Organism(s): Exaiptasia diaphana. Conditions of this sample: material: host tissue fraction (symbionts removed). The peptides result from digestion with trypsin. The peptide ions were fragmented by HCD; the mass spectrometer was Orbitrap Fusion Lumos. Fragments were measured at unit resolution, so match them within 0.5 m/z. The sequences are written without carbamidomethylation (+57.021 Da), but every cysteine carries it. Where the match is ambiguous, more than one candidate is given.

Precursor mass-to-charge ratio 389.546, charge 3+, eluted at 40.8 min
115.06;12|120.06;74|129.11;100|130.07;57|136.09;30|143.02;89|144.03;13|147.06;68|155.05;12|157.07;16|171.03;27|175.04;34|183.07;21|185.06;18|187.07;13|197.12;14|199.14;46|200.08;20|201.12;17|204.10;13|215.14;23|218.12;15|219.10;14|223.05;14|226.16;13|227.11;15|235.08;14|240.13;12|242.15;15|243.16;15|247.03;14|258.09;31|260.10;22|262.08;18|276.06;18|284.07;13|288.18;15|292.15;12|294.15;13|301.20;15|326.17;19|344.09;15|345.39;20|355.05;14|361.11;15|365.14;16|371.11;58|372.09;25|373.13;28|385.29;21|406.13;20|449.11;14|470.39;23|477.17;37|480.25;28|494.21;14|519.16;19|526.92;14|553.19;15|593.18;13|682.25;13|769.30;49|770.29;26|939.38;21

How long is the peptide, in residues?
11 amino acid residues.

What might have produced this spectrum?
  KGGYAPIDFAK: firm

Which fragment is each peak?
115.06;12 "?"|120.06;74 "imm F"|129.11;100 "y1-18"|130.07;57 "?"|136.09;30 "imm Y"|143.02;89 "?"|144.03;13 "?"|147.06;68 "y1"|155.05;12 "?"|157.07;16 "?"|171.03;27 "?"|175.04;34 "?"|183.07;21 "?"|185.06;18 "?"|187.07;13 "?"|197.12;14 "?"|199.14;46 "?"|200.08;20 "?"|201.12;17 "?"|204.10;13 "?"|215.14;23 "a3"|218.12;15 "y2"|219.10;14 "?"|223.05;14 "?"|226.16;13 "b3-17"|227.11;15 "?"|235.08;14 "?"|240.13;12 "?"|242.15;15 "?"|243.16;15 "b3"|247.03;14 "?"|258.09;31 "?"|260.10;22 "?"|262.08;18 "?"|276.06;18 "?"|284.07;13 "?"|288.18;15 "?"|292.15;12 "?"|294.15;13 "?"|301.20;15 "?"|326.17;19 "?"|344.09;15 "b7(2+)"|345.39;20 "?"|355.05;14 "?"|361.11;15 "?"|365.14;16 "y3"|371.11;58 "?"|372.09;25 "?"|373.13;28 "?"|385.29;21 "?"|406.13;20 "b4"|449.11;14 "?"|470.39;23 "?"|477.17;37 "b5"|480.25;28 "y4"|494.21;14 "?"|519.16;19 "?"|526.92;14 "?"|553.19;15 "?"|593.18;13 "y5"|682.25;13 "?"|769.30;49 "?"|770.29;26 "?"|939.38;21 "?"